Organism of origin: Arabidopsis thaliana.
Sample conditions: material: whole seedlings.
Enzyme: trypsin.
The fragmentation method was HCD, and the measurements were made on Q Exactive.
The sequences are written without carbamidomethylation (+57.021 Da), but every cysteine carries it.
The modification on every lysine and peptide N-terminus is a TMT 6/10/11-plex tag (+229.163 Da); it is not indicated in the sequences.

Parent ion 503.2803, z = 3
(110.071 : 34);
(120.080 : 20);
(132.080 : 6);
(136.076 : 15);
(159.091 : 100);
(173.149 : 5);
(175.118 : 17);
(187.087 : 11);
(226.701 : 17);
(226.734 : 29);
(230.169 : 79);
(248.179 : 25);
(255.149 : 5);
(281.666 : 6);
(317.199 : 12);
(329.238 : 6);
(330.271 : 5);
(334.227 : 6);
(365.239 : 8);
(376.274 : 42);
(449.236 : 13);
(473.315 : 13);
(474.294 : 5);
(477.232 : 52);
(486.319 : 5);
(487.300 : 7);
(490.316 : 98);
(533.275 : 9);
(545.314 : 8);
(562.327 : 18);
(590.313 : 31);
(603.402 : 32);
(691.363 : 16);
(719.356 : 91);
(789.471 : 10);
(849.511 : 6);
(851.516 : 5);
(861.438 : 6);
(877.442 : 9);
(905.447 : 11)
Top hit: SCLEWLNK
Posterior probability: 50%
Close rivals: SCIEWLNK 50%
The I/L forms fit the peaks equally well.
Neutral mass: 1506.819 Da
Identified fragments under the best match:
(110.071 : 34) "?";
(120.080 : 20) "?";
(132.080 : 6) "?";
(136.076 : 15) "?";
(159.091 : 100) "immonium W";
(173.149 : 5) "?";
(175.118 : 17) "?";
(187.087 : 11) "?";
(226.701 : 17) "?";
(226.734 : 29) "?";
(230.169 : 79) "intact tag";
(248.179 : 25) "?";
(255.149 : 5) "?";
(281.666 : 6) "?";
(317.199 : 12) "b1";
(329.238 : 6) "?";
(330.271 : 5) "?";
(334.227 : 6) "?";
(365.239 : 8) "?";
(376.274 : 42) "y1";
(449.236 : 13) "a2";
(473.315 : 13) "?";
(474.294 : 5) "?";
(477.232 : 52) "b2";
(486.319 : 5) "?";
(487.300 : 7) "?";
(490.316 : 98) "y2";
(533.275 : 9) "?";
(545.314 : 8) "?";
(562.327 : 18) "a3";
(590.313 : 31) "b3";
(603.402 : 32) "y3";
(691.363 : 16) "a4";
(719.356 : 91) "b4";
(789.471 : 10) "y4";
(849.511 : 6) "?";
(851.516 : 5) "?";
(861.438 : 6) "?";
(877.442 : 9) "a5";
(905.447 : 11) "b5"